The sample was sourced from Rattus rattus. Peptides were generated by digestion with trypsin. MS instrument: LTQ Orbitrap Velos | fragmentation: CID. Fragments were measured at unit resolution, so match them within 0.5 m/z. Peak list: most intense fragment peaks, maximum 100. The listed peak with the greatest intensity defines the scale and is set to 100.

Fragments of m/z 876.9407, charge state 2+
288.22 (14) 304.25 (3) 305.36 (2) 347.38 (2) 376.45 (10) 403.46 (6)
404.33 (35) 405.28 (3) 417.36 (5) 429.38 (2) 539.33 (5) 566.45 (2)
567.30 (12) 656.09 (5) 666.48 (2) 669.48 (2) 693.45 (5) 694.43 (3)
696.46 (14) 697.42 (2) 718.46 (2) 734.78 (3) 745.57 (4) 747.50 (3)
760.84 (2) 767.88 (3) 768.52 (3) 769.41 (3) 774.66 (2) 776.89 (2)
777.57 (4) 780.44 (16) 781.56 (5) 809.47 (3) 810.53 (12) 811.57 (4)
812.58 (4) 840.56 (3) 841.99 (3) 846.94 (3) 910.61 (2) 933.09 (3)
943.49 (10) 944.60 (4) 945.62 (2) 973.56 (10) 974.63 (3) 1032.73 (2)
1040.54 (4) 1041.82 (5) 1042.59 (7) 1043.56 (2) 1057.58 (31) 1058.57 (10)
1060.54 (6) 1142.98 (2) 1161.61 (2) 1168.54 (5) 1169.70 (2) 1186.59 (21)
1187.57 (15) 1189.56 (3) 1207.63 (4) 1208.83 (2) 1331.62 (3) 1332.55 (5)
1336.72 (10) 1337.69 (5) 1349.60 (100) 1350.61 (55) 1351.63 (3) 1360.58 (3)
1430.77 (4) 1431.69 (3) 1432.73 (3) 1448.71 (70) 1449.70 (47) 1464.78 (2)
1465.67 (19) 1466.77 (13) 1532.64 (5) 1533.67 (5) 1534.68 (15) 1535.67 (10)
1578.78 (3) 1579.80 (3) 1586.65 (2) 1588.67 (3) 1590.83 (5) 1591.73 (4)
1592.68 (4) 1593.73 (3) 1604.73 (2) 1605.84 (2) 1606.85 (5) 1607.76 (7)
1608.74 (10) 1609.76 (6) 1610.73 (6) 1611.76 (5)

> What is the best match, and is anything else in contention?
(+304.21)-VYENYSFEELR
How sure: high, 99%

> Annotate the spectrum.
288.22 = y2; 417.36 = y3; 693.45 = y5; 780.44 = y6; 943.49 = y7; 1057.58 = y8; 1186.59 = y9; 1349.60 = y10; 404.33 = b1; 567.30 = b2; 696.46 = b3; 810.53 = b4; 973.56 = b5; 1060.54 = b6; 1207.63 = b7; 1336.72 = b8; 1465.67 = b9; 1578.78 = b10; 1040.54 = y8-17; 1168.54 = y9-18; 1331.62 = y10-18; 1042.59 = b6-18; 1189.56 = b7-18; 1448.71 = b9-17; 376.45 = a1; 539.33 = a2; 405.28 = b1 iso1; 697.42 = b3 iso1; 781.56 = y6 iso1; 811.57 = b4 iso1; 944.60 = y7 iso1; 974.63 = b5 iso1; 1058.57 = y8 iso1; 1169.70 = y9-18 iso1; 1187.57 = y9 iso1; 1208.83 = b7 iso1; 1337.69 = b8 iso1; 1350.61 = y10 iso1; 1449.70 = b9-17 iso1; 1466.77 = b9 iso1; 1579.80 = b10 iso1

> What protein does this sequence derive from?
RCR-type E3 ubiquitin transferase (Mycbp2, A0A8I6A2N3, Rattus norvegicus), residues 2492 to 2502; it is shared, with other genes numbering 1.

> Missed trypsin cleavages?
The peptide contains none.

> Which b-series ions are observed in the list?
b1, b2, b3, b4, b5, b6, b7, b8, b9 and b10.